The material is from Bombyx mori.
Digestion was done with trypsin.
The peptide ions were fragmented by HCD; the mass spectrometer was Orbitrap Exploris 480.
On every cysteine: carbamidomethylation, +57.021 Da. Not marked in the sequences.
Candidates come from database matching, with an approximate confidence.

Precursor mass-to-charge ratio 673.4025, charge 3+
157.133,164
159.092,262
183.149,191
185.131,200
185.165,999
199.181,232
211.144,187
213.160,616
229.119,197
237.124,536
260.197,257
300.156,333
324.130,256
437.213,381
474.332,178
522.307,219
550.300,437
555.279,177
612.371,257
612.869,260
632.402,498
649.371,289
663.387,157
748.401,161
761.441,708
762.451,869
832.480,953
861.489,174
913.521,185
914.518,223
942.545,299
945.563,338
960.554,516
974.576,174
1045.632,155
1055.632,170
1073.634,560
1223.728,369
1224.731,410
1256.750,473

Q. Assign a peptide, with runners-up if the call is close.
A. VLIGEHLPTLLAESATLIK (very strong, 99%)

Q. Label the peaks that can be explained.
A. [(260.197, "y2"), (474.332, "y4"), (632.402, "y6"), (761.441, "y7"), (832.480, "y8"), (945.563, "y9"), (1256.750, "y12"), (213.160, "b2"), (649.371, "b6"), (762.451, "b7"), (960.554, "b9"), (1073.634, "b10"), (942.545, "b9-H2O"), (1055.632, "b10-H2O"), (185.165, "a2"), (183.149, "int. LP-CO"), (211.144, "int. LP"), (300.156, "int. IGE"), (324.130, "int. GEH"), (437.213, "int. IGEH")]